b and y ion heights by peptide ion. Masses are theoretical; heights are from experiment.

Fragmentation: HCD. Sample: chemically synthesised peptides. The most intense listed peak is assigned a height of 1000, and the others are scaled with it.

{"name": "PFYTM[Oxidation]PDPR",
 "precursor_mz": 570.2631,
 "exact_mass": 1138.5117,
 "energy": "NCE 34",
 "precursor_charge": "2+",
 "ions": [[175.119, 148, "y1+"], [245.128, 174, "b2+"], [272.172, 1000, "y2+"], [316.147, 6, "y5++"], [408.192, 59, "b3+"], [484.251, 22, "y4+"], [509.239, 41, "b4+"], [631.287, 16, "y5+"], [656.275, 30, "b5+"], [732.334, 37, "y6+"], [868.355, 34, "b7+"], [895.398, 86, "y7+"], [1042.466, 46, "y8+"]]}

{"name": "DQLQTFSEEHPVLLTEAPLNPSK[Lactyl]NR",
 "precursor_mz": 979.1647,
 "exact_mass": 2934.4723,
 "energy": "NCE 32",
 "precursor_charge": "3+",
 "ions": [[175.119, 30, "y1+"], [244.093, 1000, "b2+"], [289.162, 50, "y2+"], [337.185, 42, "y5++"], [357.177, 269, "b3+"], [394.206, 22, "y6++"], [450.749, 6, "y7++"], [485.235, 44, "b4+"], [489.278, 7, "y3+"], [499.275, 132, "y8++"], [534.793, 27, "y9++"], [576.310, 33, "y4+"], [586.283, 46, "b5+"], [673.363, 505, "y5+"], [706.328, 16, "b12++"], [733.352, 26, "b6+"], [787.406, 233, "y6+"], [820.384, 12, "b7+"], [860.983, 11, "y15++"], [900.490, 92, "y7+"], [929.513, 18, "y16++"], [997.543, 847, "y8+"], [1058.555, 20, "y18++"], [1068.580, 268, "y9+"], [1078.469, 2, "b9+"], [1102.071, 45, "y19++"], [1175.605, 80, "y20++"], [1180.592, 5, "b21++"], [1197.622, 109, "y10+"], [1215.528, 19, "b10+"], [1226.129, 91, "y21++"], [1290.159, 46, "y22++"], [1298.670, 111, "y11+"], [1346.701, 71, "y23++"], [1411.649, 19, "b12+"], [1411.754, 83, "y12+"], [1524.733, 27, "b13+"], [1524.838, 14, "y13+"], [1637.817, 17, "b14+"], [1720.959, 112, "y15+"], [1867.907, 7, "b16+"], [1938.944, 12, "b17+"], [1987.061, 3, "y17+"]]}

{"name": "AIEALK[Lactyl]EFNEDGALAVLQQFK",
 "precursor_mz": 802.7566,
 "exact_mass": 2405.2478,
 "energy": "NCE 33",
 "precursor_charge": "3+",
 "ions": [[147.113, 169, "y1+"], [185.128, 517, "b2+"], [294.181, 202, "y2+"], [314.171, 342, "b3+"], [332.195, 19, "y5++"], [381.729, 17, "y6++"], [385.208, 475, "b4+"], [422.240, 212, "y3+"], [498.292, 224, "b5+"], [550.298, 324, "y4+"], [663.382, 774, "y5+"], [695.330, 53, "b12++"], [698.408, 273, "b6+"], [730.849, 19, "b13++"], [762.451, 788, "y6+"], [790.409, 39, "y14++"], [827.451, 166, "b7+"], [833.488, 1000, "y7+"], [946.572, 434, "y8+"], [974.519, 77, "b8+"], [1017.609, 51, "y9+"], [1074.631, 155, "y10+"], [1088.562, 36, "b9+"], [1189.658, 121, "y11+"], [1217.605, 78, "b10+"], [1318.700, 45, "y12+"], [1389.653, 68, "b12+"], [1432.743, 24, "y13+"], [1460.690, 92, "b13+"]]}